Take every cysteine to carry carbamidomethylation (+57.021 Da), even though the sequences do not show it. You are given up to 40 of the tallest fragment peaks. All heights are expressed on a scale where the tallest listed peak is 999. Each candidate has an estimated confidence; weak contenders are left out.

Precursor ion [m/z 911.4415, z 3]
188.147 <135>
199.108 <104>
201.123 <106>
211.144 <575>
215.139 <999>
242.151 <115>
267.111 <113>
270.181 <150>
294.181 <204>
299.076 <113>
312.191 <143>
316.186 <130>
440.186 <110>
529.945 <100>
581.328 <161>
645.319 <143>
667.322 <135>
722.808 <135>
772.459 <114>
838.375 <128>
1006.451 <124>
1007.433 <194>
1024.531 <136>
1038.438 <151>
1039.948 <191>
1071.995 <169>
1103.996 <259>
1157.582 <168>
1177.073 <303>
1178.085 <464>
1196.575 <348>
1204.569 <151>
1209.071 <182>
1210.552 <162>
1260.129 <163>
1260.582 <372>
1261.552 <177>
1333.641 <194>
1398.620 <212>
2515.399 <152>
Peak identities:
  645.32 y(5)
  1260.58 y(11)
  1104.00 y(18)++
  1209.07 y(20)++ +PI
  215.14 b(2) +TL
  316.19 b(3) +T
  581.33 y(5)-CH4SO
  1024.53 y(9)-CH4SO
  1196.58 y(11)-CH4SO
  1333.64 y(12)-CH4SO
  1038.44 y(17)-H2O++
  1072.00 y(18)-CH4SO++
  1177.07 y(20)-CH4SO++
  294.18 int LTP-H2O
  312.19 int LTP
Proposed peptide: TLTPIIQEYFEHGDTNEVAEM(ox)LR(+10) (possible)
Measured neutral mass: 2731.303 Da

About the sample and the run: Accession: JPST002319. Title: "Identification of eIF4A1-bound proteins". The sample is from Homo sapiens. Recorded for this sample: strain: HEK293; material: cells; extract: streptavidin pulldown; silac mix: light naive cells vs heavy SBP-tagged eIF4A1-expressing cells. Enzyme: trypsin. Which instrument? Q Exactive.